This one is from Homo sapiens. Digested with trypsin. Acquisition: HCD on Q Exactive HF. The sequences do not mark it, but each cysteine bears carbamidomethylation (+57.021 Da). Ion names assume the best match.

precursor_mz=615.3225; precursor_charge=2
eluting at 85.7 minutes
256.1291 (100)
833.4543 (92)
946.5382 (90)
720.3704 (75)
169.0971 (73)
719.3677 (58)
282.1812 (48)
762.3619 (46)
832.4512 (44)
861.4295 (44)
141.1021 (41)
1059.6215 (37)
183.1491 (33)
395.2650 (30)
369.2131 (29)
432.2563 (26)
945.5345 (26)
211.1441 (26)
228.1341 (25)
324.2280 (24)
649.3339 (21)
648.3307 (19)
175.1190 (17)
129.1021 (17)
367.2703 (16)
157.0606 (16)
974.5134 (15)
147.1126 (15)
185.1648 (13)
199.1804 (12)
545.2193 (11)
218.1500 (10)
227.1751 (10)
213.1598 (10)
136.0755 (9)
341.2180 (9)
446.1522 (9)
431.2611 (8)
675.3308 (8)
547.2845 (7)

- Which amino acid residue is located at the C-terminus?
  It is lysine (K).

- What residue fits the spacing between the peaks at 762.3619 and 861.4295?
  The step is 99.0676; valine (V) has residue mass 99.0684 and matches it.

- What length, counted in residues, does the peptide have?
  Residues: 11.

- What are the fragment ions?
  129.1021 y1-H2O
147.1126 y1
157.0606 b1
218.1500 y2
228.1341 a2
256.1291 b2
341.2180 a3
369.2131 b3
431.2611 y4
446.1522 internal SEDN
675.3308 y6
762.3619 y7
861.4295 y8
974.5134 y9

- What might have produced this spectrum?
  (+42.01)-NVLVSEDNVAK
How sure: 0.85
Alternatives: something unlisted (0.15)

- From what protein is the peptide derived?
  Tyrosine-protein kinase CSK (CSK, P41240), residues 319 to 329.

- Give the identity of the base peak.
  m/z 256.1291 is labelled b2, which refers to the first 2 residues (NV), charge 1+.

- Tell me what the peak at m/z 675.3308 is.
  The peak at m/z 675.3308 is y6: the last 6 residues (EDNVAK), charge 1+.